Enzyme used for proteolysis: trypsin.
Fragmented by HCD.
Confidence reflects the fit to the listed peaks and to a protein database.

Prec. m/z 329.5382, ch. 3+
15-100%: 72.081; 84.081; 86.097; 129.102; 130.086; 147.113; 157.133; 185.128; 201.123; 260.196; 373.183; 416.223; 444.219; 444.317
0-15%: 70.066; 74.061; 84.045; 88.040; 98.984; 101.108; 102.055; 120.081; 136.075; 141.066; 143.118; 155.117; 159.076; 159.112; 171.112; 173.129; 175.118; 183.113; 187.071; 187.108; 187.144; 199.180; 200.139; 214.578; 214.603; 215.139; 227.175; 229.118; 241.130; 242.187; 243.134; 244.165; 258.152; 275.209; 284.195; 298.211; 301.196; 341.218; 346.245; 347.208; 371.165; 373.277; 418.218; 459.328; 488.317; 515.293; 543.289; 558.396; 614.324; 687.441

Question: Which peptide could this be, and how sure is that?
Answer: TRDAVALLK
P(correct): 99%
Alternatives: -

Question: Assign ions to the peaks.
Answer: 72.081 imm. V | 74.061 y(1)^2+ | 84.081 imm. K-17 | 86.097 imm. L/I | 88.040 imm. D | 101.108 imm. K | 129.102 y(1)-18 | 130.086 y(1)-17 | 143.118 int(AV-28) | 147.113 y(1) | 157.133 int(AL-28) | 159.076 int(DA-28) | 171.112 int(AV) | 185.128 int(AL) | 187.071 int(DA) | 187.144 y(3)^2+ | 199.180 int(LL-28) | 227.175 int(LL) | 241.130 b(2)-17 | 242.187 y(2)-18 | 258.152 b(2) | 260.196 y(2) | 284.195 int(VAL) | 298.211 int(ALL) | 373.183 b(3) | 373.277 y(3) | 416.223 a(4) | 444.219 b(4) | 444.317 y(4) | 515.293 a(5) | 543.289 b(5) | 614.324 b(6)

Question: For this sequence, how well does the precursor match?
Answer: Using the theoretical m/z of 329.5380, one obtains an error of +0.7 ppm.

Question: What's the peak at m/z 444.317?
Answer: m/z 444.317: y(4), the last 4 residues (ALLK), charge 1+.

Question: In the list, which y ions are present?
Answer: y1, y2, y3 and y4.

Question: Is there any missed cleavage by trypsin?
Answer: The sequence shows 1: after R2.